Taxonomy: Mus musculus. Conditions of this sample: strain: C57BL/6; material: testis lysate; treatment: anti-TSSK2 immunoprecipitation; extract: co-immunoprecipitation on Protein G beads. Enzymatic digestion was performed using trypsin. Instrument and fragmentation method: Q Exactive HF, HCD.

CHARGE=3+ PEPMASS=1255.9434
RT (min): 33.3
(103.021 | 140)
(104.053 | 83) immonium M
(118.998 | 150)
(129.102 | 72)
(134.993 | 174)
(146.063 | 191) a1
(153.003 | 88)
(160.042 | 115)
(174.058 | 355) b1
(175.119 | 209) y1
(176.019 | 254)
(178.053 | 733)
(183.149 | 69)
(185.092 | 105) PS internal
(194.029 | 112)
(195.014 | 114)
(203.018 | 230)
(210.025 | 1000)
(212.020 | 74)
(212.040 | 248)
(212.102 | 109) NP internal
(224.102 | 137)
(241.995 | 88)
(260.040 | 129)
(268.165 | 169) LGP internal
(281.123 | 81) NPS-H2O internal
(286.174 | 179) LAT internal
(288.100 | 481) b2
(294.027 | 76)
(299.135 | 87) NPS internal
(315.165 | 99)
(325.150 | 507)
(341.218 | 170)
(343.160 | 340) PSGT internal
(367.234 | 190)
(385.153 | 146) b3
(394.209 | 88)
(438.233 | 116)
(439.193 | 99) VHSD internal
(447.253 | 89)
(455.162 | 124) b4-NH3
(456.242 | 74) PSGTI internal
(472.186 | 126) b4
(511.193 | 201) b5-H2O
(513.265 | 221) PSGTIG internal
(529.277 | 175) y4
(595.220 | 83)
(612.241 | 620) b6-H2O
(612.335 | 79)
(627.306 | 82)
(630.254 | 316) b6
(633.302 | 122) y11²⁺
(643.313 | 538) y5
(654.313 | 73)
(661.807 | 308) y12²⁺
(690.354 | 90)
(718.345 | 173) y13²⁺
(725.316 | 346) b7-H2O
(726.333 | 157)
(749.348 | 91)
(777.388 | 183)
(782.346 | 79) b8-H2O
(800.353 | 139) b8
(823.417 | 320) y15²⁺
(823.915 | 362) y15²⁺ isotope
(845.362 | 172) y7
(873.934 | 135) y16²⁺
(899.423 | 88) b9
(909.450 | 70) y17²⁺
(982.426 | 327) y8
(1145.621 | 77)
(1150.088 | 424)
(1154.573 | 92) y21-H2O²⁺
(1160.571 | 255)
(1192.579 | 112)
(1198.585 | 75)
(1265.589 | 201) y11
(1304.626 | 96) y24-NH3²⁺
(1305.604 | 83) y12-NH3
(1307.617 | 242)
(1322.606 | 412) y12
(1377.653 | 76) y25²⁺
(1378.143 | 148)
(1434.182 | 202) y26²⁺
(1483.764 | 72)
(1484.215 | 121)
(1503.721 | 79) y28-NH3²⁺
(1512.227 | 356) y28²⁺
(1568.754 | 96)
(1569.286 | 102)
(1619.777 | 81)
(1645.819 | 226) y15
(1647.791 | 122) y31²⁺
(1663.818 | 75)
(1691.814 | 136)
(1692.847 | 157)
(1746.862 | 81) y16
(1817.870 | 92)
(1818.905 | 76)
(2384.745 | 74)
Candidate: (+42.01)-MNPSGTIGVLEQNGEEHLATPILGPSVHSDNPQER (0.99)
Elemental formula: C159H253N47O57S; Theoretical neutral mass: 3764.8064 Da; Error: +0.5 ppm; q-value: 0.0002; Protein's organism: Mus musculus; Observed mass: 3764.808 Da